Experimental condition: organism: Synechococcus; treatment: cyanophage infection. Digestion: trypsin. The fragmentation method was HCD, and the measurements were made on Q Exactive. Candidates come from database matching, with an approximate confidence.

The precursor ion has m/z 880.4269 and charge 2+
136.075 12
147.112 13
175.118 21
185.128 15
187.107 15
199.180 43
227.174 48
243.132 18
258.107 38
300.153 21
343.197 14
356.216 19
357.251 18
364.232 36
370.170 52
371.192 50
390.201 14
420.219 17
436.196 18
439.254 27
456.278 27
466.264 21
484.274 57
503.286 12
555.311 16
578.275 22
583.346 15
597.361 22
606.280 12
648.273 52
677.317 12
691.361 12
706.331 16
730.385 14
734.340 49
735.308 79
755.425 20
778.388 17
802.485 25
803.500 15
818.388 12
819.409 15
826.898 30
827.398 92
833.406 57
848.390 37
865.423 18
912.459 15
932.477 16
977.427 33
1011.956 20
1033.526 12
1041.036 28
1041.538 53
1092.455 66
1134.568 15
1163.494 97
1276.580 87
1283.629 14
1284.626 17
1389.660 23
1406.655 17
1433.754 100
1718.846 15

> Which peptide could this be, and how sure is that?
AGELLLADEISPDTC(cam)R (prob. 99%)

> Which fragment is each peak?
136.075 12 ?
147.112 13 ?
175.118 21 y1
185.128 15 ?
187.107 15 ?
199.180 43 ?
227.174 48 ?
243.132 18 ?
258.107 38 b3
300.153 21 int. GEL
343.197 14 a4
356.216 19 int. ELL
357.251 18 ?
364.232 36 ?
370.170 52 ?
371.192 50 b4
390.201 14 ?
420.219 17 ?
436.196 18 y3
439.254 27 ?
456.278 27 a5
466.264 21 b5-H2O
484.274 57 b5
503.286 12 ?
555.311 16 ?
578.275 22 ?
583.346 15 ?
597.361 22 b6
606.280 12 ?
648.273 52 y5
677.317 12 ?
691.361 12 ?
706.331 16 ?
730.385 14 ?
734.340 49 ?
735.308 79 y6
755.425 20 ?
778.388 17 ?
802.485 25 ?
803.500 15 ?
818.388 12 ?
819.409 15 ?
826.898 30 ?
827.398 92 ?
833.406 57 ?
848.390 37 y7
865.423 18 ?
912.459 15 b9
932.477 16 ?
977.427 33 y8
1011.956 20 ?
1033.526 12 ?
1041.036 28 ?
1041.538 53 ?
1092.455 66 y9
1134.568 15 ?
1163.494 97 y10
1276.580 87 y11
1283.629 14 ?
1284.626 17 ?
1389.660 23 y12
1406.655 17 ?
1433.754 100 ?
1718.846 15 ?

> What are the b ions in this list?
b3, b4, b5, b6 and b9.